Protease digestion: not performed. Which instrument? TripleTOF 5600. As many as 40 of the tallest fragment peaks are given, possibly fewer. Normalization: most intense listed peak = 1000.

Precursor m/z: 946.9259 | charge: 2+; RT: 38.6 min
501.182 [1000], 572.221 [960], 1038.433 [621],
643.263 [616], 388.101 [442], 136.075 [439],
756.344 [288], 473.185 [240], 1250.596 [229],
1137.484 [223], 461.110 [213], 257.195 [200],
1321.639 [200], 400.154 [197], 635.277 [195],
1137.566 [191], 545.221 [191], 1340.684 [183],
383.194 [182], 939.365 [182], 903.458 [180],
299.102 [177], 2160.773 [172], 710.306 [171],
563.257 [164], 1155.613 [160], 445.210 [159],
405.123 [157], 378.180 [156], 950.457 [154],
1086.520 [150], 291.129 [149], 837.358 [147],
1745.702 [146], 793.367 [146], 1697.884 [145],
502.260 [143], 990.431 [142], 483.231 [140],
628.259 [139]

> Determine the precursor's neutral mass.
(m/z − 1.00728) × 2 = 1891.837 Da.

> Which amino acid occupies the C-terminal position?
Residue: glycine (G).

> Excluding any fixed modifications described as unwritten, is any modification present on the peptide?
Yes: acetylation on the N-terminus.

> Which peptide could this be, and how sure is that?
[+42.0106]-DDDIAALVVDNGSGMCKAG
Reliability: confident

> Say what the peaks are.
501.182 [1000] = b4, 572.221 [960] = b5, 1038.433 [621] = y11,
643.263 [616] = b6, 388.101 [442] = b3, 136.075 [439] = none,
756.344 [288] = b7, 473.185 [240] = none, 1250.596 [229] = y13,
1137.484 [223] = y12, 461.110 [213] = none, 257.195 [200] = none,
1321.639 [200] = y14, 400.154 [197] = none, 635.277 [195] = none,
1137.566 [191] = none, 545.221 [191] = none, 1340.684 [183] = none,
383.194 [182] = none, 939.365 [182] = y10, 903.458 [180] = none,
299.102 [177] = none, 2160.773 [172] = none, 710.306 [171] = y8,
563.257 [164] = none, 1155.613 [160] = none, 445.210 [159] = none,
405.123 [157] = none, 378.180 [156] = y4, 950.457 [154] = none,
1086.520 [150] = none, 291.129 [149] = none, 837.358 [147] = none,
1745.702 [146] = none, 793.367 [146] = none, 1697.884 [145] = none,
502.260 [143] = none, 990.431 [142] = none, 483.231 [140] = none,
628.259 [139] = none

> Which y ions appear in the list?
y4, y8, y10, y11, y12, y13 and y14.

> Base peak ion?
The peak at m/z 501.182 is b4: the first 4 residues (DDDI), charge 1+.

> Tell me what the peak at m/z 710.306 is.
You are looking at y8 at m/z 710.306, which corresponds to the last 8 residues (GSGMCKAG), charge 1+.